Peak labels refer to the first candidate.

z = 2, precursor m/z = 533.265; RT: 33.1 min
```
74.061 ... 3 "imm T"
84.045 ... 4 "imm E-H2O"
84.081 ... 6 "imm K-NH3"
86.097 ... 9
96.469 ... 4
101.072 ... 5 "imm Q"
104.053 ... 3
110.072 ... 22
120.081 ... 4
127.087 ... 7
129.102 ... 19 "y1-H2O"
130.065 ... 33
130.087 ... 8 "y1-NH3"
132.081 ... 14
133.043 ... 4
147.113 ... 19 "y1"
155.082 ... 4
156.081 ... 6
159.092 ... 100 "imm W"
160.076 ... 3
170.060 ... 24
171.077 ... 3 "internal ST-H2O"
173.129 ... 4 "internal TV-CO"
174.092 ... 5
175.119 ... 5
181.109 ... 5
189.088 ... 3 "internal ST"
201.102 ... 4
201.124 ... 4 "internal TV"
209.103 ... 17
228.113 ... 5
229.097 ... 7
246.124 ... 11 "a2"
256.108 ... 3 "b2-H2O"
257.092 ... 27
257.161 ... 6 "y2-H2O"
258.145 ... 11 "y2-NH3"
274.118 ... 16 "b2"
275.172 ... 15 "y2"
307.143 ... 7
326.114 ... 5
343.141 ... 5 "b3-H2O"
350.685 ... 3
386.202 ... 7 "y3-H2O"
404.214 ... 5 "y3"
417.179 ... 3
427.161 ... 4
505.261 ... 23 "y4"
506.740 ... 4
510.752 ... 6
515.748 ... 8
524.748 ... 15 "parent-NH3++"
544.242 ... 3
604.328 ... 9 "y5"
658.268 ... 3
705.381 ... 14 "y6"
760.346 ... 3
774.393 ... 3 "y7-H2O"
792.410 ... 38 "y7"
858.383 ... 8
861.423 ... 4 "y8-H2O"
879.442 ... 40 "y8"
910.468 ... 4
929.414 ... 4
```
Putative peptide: WSSTVTEQK - near certain
Mods: none | Formula: C46H72N12O17 | Calculated monoisotopic mass: 1064.5138 Da | Matched intensity: 59% | Bonds covered: 8 of 8 | Protein match: Uncharacterized protein (WBGene00281265, A0A2A6BHI7)

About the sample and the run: Species listed for the study: Caenorhabditis briggsae and Pristionchus pacificus. Experimental condition: material: whole animals (gravid adults); genotype: wild type; treatment: IgG control (rabbit IgG); time: adult; extract: immunoprecipitation. Peptides were generated by digestion with trypsin. Fragmentation was carried out by HCD, with Q Exactive Plus as the instrument.